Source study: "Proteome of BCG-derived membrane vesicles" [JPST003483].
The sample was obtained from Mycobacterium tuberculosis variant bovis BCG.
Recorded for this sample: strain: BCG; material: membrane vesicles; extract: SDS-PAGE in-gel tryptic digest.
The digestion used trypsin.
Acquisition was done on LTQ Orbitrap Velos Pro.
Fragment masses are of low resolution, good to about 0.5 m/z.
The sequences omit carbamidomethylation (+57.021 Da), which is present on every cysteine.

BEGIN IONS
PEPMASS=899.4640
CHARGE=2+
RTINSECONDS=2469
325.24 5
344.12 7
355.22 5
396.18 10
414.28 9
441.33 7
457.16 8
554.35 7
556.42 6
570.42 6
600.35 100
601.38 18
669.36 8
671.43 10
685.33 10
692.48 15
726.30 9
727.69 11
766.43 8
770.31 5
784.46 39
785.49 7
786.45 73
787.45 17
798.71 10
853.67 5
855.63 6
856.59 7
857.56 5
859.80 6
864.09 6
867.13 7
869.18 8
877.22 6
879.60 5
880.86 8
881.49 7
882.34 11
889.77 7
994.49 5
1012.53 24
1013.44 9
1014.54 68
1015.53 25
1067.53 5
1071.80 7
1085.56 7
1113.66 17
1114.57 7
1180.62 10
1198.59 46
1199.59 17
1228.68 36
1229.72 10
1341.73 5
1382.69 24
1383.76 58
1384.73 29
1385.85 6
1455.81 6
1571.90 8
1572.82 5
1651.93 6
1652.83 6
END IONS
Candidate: LLDDLDVLDWPEQVK, 99%
Formula: C82H128N18O27
Monoisotopic mass: 1796.9196 Da
Bonds covered: 8 of 14
From protein: Leucine--tRNA ligase (leuS, P9WFV1)
Location: 287-301
Species: Mycobacterium tuberculosis
Neutral mass: 1796.913 Da
Residues whose order the peaks leave open: L8-D9, P11-V14
Peak annotations: y5+ at 600.35 | y6+ +W at 786.45 | y8+ +LD at 1014.54 | y9+ +V at 1113.66 | y10+ +D at 1228.68 | y11+ +L at 1341.73 | y11++ at 671.43 | y13+ +DD at 1571.90 | b4+ at 457.16 | b5+ +L at 570.42 | b6+ +D at 685.33 | b7+ +V at 784.46 | b9+ +LD at 1012.53 | b10+ +W at 1198.59 | b14+ at 1651.93 | b7-H2O+ at 766.43 | b8-H2O+ at 879.60 | b9-H2O+ at 994.49 | b10-H2O+ at 1180.62 | y5+ isotope at 601.38 | b7+ isotope at 785.49 | y6+ isotope at 787.45 | b9+ isotope at 1013.44 | y8+ isotope at 1015.53 | y9+ isotope at 1114.57 | b10+ isotope at 1199.59 | y10+ isotope at 1229.72 | y13+ isotope at 1572.82 | b14+ isotope at 1652.83